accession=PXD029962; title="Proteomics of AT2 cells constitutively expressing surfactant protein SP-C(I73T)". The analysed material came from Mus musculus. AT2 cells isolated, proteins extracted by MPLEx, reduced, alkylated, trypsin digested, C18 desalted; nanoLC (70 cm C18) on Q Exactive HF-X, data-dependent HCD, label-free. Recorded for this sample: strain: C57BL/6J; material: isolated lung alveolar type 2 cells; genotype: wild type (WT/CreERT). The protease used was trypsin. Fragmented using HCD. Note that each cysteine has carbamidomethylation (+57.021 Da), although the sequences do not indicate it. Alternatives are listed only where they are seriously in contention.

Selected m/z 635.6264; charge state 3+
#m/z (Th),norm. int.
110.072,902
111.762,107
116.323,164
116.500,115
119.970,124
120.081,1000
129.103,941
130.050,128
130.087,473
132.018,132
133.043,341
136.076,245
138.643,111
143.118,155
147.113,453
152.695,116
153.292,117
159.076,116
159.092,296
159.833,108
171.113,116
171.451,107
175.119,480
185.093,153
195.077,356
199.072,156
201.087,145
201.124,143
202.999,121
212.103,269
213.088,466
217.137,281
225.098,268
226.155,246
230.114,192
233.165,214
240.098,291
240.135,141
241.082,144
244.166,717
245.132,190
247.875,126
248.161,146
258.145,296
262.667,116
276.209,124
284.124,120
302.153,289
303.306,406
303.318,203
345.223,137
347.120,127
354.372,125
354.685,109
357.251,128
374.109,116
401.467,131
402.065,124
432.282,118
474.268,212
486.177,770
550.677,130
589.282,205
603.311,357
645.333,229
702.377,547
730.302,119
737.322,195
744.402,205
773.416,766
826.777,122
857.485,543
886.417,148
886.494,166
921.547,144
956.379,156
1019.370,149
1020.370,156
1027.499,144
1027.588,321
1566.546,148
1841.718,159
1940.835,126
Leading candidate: HSM(+15.99)NPFCEIAVEEAVR [99%]
Chemical formula: C80H125N23O27S2
Theoretical neutral mass: 1903.8557 Da
Stretches of unproven order: H1-S2, M3-N4, P5-F6, C7-E8, A14-V15
Annotation: 110.072 -> immonium H, 120.081 -> immonium F, 133.043 -> immonium C(cam), 175.119 -> y1+, 225.098 -> b2+, 345.223 -> y3+, 474.268 -> y4+, 486.177 -> b4+, 603.311 -> y5+, 702.377 -> y6+, 730.302 -> b6+, 773.416 -> y7+, 886.494 -> y8+, 1019.370 -> b8+, 1020.370 -> b8+ 13C